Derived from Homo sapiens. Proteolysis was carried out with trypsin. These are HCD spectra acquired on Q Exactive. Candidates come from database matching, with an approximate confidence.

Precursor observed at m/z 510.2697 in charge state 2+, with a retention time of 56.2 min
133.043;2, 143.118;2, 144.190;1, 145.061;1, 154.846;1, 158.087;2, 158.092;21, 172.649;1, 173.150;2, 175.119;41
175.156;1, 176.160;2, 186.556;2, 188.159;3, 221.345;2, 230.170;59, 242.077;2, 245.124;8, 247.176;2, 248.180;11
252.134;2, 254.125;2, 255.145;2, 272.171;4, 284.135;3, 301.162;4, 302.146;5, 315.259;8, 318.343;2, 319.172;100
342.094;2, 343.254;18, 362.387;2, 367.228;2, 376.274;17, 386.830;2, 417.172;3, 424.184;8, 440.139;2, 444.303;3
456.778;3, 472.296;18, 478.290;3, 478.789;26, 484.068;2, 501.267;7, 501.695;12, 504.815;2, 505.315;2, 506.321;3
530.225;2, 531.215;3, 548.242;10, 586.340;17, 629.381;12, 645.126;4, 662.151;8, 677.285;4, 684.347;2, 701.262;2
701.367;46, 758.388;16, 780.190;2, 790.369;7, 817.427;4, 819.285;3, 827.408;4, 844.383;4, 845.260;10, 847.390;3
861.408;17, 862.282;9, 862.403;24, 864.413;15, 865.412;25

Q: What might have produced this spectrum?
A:
* (tmt)-LENDGSR, probability 99%

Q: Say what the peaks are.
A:
- int(GS), 145.061
- y1-NH3+, 158.092
- y1+, 175.119
- intact tag, 230.170
- y2-NH3+, 245.124
- y3-H2O+, 301.162
- y3-NH3+, 302.146
- a1+, 315.259
- y3+, 319.172
- b1+, 343.254
- y4-NH3+, 417.172
- a2+, 444.303
- b2+, 472.296
- prec-H2O++, 501.267
- y5-NH3+, 531.215
- y5+, 548.242
- b3+, 586.340
- y6+, 677.285
- b4-NH3+, 684.347
- b4+, 701.367
- b5+, 758.388
- b6-H2O+, 827.408

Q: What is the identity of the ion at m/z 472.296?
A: The ion observed at m/z 472.296 is b2+. It represents the first 2 residues (LE), charge 1+.

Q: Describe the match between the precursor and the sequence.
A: We calculate m/z 510.2696, so the error is +0.2 ppm.

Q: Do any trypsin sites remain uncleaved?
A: Zero.